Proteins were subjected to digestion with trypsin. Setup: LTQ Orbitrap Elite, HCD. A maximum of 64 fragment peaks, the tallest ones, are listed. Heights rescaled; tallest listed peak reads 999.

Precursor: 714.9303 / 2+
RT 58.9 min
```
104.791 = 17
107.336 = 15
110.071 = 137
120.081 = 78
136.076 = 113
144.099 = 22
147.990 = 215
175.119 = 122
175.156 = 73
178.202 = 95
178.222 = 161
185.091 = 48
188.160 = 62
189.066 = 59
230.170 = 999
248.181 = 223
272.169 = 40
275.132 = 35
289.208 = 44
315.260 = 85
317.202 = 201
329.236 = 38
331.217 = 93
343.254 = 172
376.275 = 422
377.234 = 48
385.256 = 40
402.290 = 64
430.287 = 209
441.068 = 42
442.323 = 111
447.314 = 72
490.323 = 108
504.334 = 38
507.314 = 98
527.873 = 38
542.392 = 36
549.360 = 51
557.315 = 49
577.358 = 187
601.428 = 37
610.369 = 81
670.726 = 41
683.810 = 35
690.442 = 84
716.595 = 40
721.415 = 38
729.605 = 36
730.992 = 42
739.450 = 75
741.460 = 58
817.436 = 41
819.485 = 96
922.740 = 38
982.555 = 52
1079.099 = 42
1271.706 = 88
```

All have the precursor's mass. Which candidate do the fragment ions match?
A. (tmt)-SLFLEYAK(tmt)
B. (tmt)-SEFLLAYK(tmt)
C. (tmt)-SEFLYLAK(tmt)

The answer is A. Matched b and y ions per candidate: 9 for A, 4 for B and 4 for C.

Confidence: very strong, 99%
Fragment matches:
376.275 → y1
447.314 → y2
610.369 → y3
317.202 → b1
430.287 → b2
577.358 → b3
690.442 → b4
819.485 → b5
982.555 → b6
721.415 → y4-H2O
289.208 → a1
402.290 → a2
549.360 → a3
120.081 → immonium F
136.076 → immonium Y
230.170 → intact tag